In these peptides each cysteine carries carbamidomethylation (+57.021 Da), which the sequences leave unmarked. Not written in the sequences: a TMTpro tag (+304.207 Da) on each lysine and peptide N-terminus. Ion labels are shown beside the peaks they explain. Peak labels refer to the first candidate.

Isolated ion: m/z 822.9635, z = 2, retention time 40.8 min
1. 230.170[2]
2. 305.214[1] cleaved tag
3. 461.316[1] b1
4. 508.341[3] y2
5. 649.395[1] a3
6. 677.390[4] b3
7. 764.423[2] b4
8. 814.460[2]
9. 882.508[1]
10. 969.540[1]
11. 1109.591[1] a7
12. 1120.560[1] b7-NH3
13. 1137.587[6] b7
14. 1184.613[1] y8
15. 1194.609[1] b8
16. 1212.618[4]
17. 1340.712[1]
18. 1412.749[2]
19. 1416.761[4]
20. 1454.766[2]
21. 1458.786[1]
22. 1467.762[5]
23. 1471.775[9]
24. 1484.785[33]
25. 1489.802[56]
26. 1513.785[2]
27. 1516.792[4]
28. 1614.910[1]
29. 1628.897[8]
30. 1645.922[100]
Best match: RSESPFEGK, high
Modifications: only the fixed ones
Molecular formula: C60[13C]14H119N15[15N]4O22
Mass error: -0.2 ppm
Share of listed intensity explained: 9%
Organism: Rattus norvegicus
Observed mass: 1643.912 Da
Order not fixed by the main ion series: S2-E3, P5-E7

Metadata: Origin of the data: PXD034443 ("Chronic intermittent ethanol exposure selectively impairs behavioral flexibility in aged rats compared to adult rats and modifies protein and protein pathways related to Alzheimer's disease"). In terms of species, the sample is from Rattus norvegicus. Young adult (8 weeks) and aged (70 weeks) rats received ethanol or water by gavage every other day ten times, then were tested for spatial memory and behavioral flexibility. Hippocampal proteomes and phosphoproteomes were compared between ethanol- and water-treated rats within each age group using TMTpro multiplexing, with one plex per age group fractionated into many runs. The sample: material: hippocampus; time: young adult (8 weeks old at start); tmt mix: ethanol gavage and water gavage rats; fraction: 1. Digestion enzyme: trypsin. The mass spectrometer used for acquisition was Q Exactive HF.